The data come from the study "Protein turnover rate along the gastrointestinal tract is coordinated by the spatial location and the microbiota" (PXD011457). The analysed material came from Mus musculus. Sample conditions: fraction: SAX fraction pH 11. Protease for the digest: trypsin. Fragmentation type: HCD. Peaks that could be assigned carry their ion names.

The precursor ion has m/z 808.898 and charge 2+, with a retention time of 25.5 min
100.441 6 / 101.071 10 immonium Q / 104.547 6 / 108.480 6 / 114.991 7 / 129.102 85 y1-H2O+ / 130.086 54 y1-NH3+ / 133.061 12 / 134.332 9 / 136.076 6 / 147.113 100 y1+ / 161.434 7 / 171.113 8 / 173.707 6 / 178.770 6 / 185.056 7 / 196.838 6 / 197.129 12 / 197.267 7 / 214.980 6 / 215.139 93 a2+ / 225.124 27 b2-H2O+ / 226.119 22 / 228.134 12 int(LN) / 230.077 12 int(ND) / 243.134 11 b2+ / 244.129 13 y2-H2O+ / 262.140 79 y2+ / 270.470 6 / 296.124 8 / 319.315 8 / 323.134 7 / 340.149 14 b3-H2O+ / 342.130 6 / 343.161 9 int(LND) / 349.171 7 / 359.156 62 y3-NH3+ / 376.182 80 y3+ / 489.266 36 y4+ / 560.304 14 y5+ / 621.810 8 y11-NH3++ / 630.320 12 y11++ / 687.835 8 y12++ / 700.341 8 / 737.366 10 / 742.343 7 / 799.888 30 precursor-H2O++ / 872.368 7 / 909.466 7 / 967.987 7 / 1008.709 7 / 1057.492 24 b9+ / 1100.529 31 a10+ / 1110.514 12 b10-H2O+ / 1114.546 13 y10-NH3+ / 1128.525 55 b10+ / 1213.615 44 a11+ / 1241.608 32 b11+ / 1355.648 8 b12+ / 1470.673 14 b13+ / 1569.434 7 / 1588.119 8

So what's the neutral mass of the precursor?
1615.781 Da, from (m/z − 1.00728) × 2.

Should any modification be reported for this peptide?
No reportable modification.

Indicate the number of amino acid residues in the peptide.
Residues: 14.

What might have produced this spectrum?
{"ELDQSQREAALNDK": "very high"}